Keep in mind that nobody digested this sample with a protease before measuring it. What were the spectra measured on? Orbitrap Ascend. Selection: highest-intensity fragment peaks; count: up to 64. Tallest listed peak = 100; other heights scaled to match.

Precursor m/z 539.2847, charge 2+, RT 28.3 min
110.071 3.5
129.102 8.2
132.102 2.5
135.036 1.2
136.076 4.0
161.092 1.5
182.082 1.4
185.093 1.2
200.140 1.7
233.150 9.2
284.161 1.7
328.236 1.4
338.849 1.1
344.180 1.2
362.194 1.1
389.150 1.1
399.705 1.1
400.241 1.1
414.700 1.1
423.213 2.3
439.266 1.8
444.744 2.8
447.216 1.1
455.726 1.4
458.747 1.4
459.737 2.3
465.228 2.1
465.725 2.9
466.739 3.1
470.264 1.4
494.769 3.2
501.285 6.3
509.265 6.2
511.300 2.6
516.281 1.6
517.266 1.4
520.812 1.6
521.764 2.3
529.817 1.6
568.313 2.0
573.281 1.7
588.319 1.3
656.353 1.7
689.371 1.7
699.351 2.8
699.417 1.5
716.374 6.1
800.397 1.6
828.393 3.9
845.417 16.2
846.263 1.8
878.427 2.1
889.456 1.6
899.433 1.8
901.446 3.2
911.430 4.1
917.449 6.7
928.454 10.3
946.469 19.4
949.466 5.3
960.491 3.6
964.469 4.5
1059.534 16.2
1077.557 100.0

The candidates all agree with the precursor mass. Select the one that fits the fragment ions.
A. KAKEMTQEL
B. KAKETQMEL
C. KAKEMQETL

Choice C (KAKEMQETL). How many b and y ions match? 8 for A, 6 for B and 12 for C.

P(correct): 99%
Fragment assignments: 1077.557 parent, 946.469 b8, 845.417 b7, 928.454 b8-H2O, 233.150 y2, 716.374 b6, 949.466 y8, 828.393 b7-NH3, 699.351 b6-NH3, 132.102 y1, 423.213 b7++, 465.228 b8-NH3++, 878.427 y7, 439.266 b4-H2O, 200.140 b2, 328.236 b3, 588.319 b5, 344.180 y3-H2O, 362.194 y3, 414.700 b7-NH3++, 389.150 EMQ internal